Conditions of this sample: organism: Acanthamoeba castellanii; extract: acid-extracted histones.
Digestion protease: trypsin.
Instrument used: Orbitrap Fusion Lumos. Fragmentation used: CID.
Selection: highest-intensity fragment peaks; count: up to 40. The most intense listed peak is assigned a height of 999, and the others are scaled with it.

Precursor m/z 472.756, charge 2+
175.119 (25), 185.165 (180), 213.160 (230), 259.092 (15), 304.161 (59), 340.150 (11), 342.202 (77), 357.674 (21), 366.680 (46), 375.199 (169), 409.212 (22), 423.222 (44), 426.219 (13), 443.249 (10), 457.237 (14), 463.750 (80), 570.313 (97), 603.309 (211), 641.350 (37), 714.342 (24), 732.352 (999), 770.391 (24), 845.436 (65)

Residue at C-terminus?
Arginine, R.

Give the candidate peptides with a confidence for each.
VLEEVAER (0.90); else VLELGEER (0.05)
Different peptides fit this precursor.

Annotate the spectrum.
175.119: y(1), 304.161: y(2), 375.199: y(3), 603.309: y(5), 732.352: y(6), 366.680: y(6)^2, 845.436: y(7), 423.222: y(7)^2, 213.160: b(2), 342.202: b(3), 570.313: b(5), 641.350: b(6), 770.391: b(7), 457.237: y(4)-NH3, 714.342: y(6)-H2O, 357.674: y(6)-H2O^2, 185.165: a(2), 463.750: parent-H2O^2, 259.092: internal EE